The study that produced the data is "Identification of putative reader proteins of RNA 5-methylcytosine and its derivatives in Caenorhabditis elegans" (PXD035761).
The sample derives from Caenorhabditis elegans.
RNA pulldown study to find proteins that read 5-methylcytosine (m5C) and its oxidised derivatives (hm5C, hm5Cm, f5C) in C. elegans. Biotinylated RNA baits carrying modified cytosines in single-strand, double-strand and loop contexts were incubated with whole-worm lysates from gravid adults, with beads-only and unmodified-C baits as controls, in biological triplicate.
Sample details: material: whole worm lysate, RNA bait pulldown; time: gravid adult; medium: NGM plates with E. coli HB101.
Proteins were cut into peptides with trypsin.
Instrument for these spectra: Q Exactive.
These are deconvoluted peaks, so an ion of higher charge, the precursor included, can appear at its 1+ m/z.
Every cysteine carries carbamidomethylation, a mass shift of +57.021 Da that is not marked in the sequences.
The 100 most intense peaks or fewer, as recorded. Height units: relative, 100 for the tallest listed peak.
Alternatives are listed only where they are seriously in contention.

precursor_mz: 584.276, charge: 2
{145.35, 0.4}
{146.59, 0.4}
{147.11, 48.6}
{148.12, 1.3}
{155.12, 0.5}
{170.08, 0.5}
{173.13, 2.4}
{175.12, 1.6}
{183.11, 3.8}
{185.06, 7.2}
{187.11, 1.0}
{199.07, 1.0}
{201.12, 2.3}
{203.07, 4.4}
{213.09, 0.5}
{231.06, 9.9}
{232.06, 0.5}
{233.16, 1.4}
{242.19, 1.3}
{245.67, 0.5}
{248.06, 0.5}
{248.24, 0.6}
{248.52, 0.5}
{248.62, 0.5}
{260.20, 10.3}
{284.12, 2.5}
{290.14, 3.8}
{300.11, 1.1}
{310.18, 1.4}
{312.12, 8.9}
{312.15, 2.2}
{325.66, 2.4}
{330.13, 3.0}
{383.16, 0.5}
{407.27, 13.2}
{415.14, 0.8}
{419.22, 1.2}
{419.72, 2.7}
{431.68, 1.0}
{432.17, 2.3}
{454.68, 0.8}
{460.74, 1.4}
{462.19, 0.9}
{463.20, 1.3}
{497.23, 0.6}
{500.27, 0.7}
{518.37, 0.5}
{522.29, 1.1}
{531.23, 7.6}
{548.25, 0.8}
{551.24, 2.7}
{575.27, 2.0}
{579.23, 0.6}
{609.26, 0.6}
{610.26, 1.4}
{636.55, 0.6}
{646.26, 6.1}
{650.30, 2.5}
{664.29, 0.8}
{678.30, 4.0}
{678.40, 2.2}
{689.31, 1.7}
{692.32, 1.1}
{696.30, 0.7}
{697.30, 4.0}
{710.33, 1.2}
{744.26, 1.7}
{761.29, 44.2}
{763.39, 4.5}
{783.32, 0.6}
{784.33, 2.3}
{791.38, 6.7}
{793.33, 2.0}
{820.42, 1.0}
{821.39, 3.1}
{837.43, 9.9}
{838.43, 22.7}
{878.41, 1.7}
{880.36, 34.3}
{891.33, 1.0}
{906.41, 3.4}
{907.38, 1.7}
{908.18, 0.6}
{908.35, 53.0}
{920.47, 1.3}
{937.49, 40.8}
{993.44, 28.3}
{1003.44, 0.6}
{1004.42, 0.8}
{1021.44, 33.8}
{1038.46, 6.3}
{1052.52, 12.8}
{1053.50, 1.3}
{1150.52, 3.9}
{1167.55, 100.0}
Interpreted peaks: 147.11 is y1, 260.20 is y2, 407.27 is y3, 522.29 is y4, 678.40 is y5, 838.43 is y6, 419.72 is y6++, 937.49 is y7, 1052.52 is y8, 231.06 is b2, 330.13 is b3, 646.26 is b5, 761.29 is b6, 908.35 is b7, 1021.44 is b8, 242.19 is y2-H2O, 821.39 is y6-NH3, 920.47 is y7-NH3, 460.74 is y7-NH3++, 312.12 is b3-H2O, 744.26 is b6-NH3, 891.33 is b7-NH3, 1004.42 is b8-NH3, 203.07 is a2, 880.36 is a7, 993.44 is a8, 575.27 is precursor-H2O++, 1167.55 is precursor, 432.17 is int. CRD, 531.23 is int. DVCR, 579.23 is int. CRDF, 148.12 is y1 isotope, 232.06 is b2 isotope
Proposed peptide: DDVCRDFLK
Confidence in the match: 99%
Modified residues: only the fixed ones; Monoisotopic mass: 1166.5390 Da; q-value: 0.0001; Protein's organism: Caenorhabditis elegans